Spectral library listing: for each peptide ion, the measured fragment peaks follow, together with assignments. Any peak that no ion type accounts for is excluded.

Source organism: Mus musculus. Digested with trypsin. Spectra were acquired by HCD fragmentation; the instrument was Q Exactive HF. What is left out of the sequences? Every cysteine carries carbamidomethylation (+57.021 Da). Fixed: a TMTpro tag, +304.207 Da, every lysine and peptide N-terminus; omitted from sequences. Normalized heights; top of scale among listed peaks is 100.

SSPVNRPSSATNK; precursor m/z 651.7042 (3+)
305.214 100 intact tag
364.252 17 a1
392.246 72 b1
451.320 73 y1
461.268 32 b2-H2O
473.275 25 b6(2+)
479.279 88 b2
565.363 49 y2
647.406 23 a4
666.411 33 y3
675.400 66 b4
737.922 19 y11(2+)
789.439 16 b5
806.470 21 y5-H2O
928.517 26 b6-NH3
1008.565 49 y7
ID confidence: almost certain, 99%

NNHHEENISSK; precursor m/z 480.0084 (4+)
239.114 7 internal HE-CO
249.098 10 internal HE-H2O
267.109 26 internal HE
269.680 8 y2(2+)
275.125 6 internal HH
305.214 24 intact tag
335.683 11 b3(2+)
355.839 9 b6(3+)
378.141 13 internal HEE-H2O
393.853 8 b7(3+)
395.700 8 b4-NH3(2+)
396.151 7 internal HEE
404.213 46 b4(2+)
419.257 13 b1
451.320 98 y1
460.221 9 b5-NH3(2+)
468.734 67 b5(2+)
510.195 19 internal HEEN
524.741 9 b6-NH3(2+)
533.256 47 b6(2+)
533.301 35 b2
538.352 100 y2
581.272 10 b7-H2O(2+)
581.763 22 b7-NH3(2+)
590.277 94 b7(2+)
625.384 44 y3
642.365 30 a3
653.332 18 b3-NH3
670.360 100 b3
807.419 6 b4
ID confidence: almost certain, 99%

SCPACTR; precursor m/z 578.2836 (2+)
157.108 11 y1-H2O
158.093 30 y1-NH3
175.119 100 y1
276.167 17 y2
305.215 23 intact tag
392.246 36 b1
419.170 15 y3-NH3
524.283 9 a2
552.278 71 b2
587.261 35 y5-NH3
604.288 34 y5
692.374 11 a4
720.367 37 b4
747.292 11 y6-NH3
764.320 15 y6
ID confidence: highly likely, 95%